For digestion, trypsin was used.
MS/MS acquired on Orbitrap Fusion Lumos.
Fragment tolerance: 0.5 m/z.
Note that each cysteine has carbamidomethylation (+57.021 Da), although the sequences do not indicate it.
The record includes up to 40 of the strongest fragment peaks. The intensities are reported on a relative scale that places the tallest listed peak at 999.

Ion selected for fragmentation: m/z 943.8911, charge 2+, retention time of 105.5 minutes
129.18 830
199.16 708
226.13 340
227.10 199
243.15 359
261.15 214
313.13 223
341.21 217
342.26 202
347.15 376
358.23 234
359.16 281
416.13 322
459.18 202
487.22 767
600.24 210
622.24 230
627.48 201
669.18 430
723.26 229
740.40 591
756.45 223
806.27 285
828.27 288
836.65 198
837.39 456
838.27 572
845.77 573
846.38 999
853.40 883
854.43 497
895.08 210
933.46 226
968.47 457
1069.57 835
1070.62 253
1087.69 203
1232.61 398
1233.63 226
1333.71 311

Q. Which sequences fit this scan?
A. KNDTYTDLAS(+79.97)IAS(+79.97)GRD
Estimated probability: 0.98

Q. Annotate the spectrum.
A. 487.22 (y5-H3PO4); 838.27 (b7 or y8-H3PO4); 347.15 (y3); 243.15 (b2); 226.13 (b2-NH3); 416.13 (y4-H3PO4); 828.27 (b15-H3PO4++); 358.23 (b3); 622.24 (b5); 723.26 (b6); 933.46 (b8-H2O); 756.45 (y13-H2O++); 341.21 (b3-NH3); 600.24 (y6-H3PO4); 895.08 (precursor-H3PO4++); 459.18 (b4)

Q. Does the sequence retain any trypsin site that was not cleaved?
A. The peptide has 2, after K1 and R15.